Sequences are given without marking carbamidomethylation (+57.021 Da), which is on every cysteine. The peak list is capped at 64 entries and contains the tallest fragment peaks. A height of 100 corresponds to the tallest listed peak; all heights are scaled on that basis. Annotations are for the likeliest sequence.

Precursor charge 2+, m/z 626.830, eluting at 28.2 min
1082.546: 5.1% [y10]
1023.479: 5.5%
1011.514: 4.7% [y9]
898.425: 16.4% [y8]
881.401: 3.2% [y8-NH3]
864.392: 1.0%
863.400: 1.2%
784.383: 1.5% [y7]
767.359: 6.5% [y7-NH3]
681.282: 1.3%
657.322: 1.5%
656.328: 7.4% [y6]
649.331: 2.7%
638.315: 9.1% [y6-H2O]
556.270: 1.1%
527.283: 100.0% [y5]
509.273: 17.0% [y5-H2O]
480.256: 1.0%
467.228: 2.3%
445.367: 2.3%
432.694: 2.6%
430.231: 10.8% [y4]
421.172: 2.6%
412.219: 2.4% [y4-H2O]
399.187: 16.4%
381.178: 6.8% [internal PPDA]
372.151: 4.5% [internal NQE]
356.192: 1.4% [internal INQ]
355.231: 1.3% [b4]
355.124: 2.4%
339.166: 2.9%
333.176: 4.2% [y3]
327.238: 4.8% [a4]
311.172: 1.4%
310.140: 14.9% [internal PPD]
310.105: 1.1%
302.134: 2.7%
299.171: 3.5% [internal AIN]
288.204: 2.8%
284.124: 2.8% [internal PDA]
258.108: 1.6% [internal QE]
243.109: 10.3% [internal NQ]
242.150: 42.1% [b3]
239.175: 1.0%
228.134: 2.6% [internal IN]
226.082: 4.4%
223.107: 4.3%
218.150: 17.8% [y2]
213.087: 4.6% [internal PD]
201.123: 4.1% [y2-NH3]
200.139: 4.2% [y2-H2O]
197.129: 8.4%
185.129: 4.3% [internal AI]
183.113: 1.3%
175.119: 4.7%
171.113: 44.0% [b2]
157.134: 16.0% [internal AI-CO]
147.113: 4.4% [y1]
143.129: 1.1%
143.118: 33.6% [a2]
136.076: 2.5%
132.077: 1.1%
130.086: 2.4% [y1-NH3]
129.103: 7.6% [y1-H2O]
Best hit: AVAINQEPPDAK 99%
Molecular formula: C54H89N15O19
Neutral mass: 1251.645 Da

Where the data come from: Taxon: Homo sapiens. Note that fragmentation was by HCD.